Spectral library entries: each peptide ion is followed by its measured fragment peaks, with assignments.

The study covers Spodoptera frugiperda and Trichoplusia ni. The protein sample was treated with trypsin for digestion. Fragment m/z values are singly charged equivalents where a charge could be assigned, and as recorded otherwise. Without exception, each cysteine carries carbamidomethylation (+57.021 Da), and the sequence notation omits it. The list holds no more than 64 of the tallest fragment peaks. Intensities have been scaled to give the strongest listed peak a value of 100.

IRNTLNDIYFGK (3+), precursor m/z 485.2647
120.080; 5 = imm F
129.103; 10 = y1-H2O
130.086; 4 = y1-NH3
136.076; 17 = imm Y
147.113; 9 = y1
157.134; 21
159.092; 43
185.128; 12
186.124; 7 = y2-H2O
187.087; 4
201.123; 8 = internal DI-CO
204.134; 43 = y2
220.142; 2
220.636; 5
229.120; 4 = internal DI
229.147; 16
230.077; 13 = internal ND
234.140; 6 = b4-H2O++
242.653; 6
243.145; 10 = b4++
253.166; 6 = b2-NH3
255.146; 7
270.192; 5 = b2
272.175; 23
283.144; 14 = internal YF-CO
300.169; 5
311.140; 4 = internal YF
326.182; 3
343.161; 18 = internal LND
344.205; 6
351.203; 57 = y3
371.206; 15
373.219; 7
376.688; 4
384.235; 10 = b3
392.185; 2
405.711; 5 = b7-NH3++
441.254; 11
457.290; 26
467.265; 16
468.201; 5
487.263; 64
506.227; 5 = internal NDIY
514.266; 95 = y4
552.356; 9
554.337; 9
570.372; 55 = a5
598.369; 36 = b5
600.347; 72
627.350; 22 = y5
699.396; 3
712.409; 12 = b6
742.382; 27 = y6
766.360; 6
769.399; 28
786.427; 100
810.414; 22 = b7-NH3
827.437; 90 = b7
839.397; 6 = y7-NH3
840.417; 2
856.420; 28 = y7
857.453; 54
895.501; 6
899.400; 23
How sure: 99%

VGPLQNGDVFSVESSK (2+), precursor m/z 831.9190
127.086; 5 = internal GP-CO
129.102; 4 = a2
147.112; 6 = y1
155.082; 12 = internal GP
178.211; 5
183.149; 26 = internal PL-CO
211.144; 12 = internal PL
217.137; 2
226.082; 2
228.171; 4
234.145; 8 = y2
240.171; 8
254.150; 23 = b3
268.166; 11 = internal GPL
285.193; 4
287.099; 4 = internal NGD
316.166; 4
321.177; 24 = y3
339.202; 15 = internal PLQ
339.240; 17 = a4
355.070; 5
367.233; 8 = b4
386.167; 4 = internal NGDV
396.225; 10 = internal GPLQ
398.132; 6
432.207; 7 = y4-H2O
450.217; 25 = y4
478.269; 4 = b5-NH3
495.295; 3 = b5
497.201; 5
533.238; 2
549.288; 14 = y5
592.308; 4 = b6-NH3
625.302; 3
636.321; 36 = y6
648.809; 4 = y12++
682.313; 5
690.314; 8
765.372; 4 = y7-H2O
767.836; 5
774.367; 2
781.388; 2 = b8
784.391; 9
809.371; 4
823.396; 2
882.458; 23 = y8
997.482; 15 = y9
1019.506; 8
1020.522; 4
1054.506; 58 = y10
1150.527; 16 = y11-H2O
1163.564; 5
1168.549; 100 = y11
1261.577; 2
1278.597; 22 = y12-H2O
1279.583; 50 = y12-NH3
1296.607; 39 = y12
1361.630; 2
1379.625; 5
1409.686; 13 = y13
1489.718; 15 = y14-NH3
1506.744; 34 = y14
1527.720; 5
1564.768; 48
How sure: 99%

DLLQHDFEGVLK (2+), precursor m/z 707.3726
129.102; 26 = y1-H2O
130.086; 23 = y1-NH3
136.076; 8
143.138; 6
147.113; 48 = y1
155.672; 5
201.124; 48 = a2
206.341; 6
229.119; 55 = b2
237.123; 8
260.197; 44 = y2
304.833; 7
342.204; 14 = b3
593.814; 8
599.232; 10
643.353; 12
683.763; 8
685.293; 26
692.275; 12
692.400; 23 = y6
722.350; 11 = b6
807.425; 36 = y7
926.451; 8
944.491; 84 = y8
998.459; 13 = b8
1054.526; 37 = y9-H2O
1055.495; 90 = b9
1072.539; 22 = y9
1154.542; 49 = b10
1185.638; 10 = y10
1413.747; 100 = parent
How sure: 99%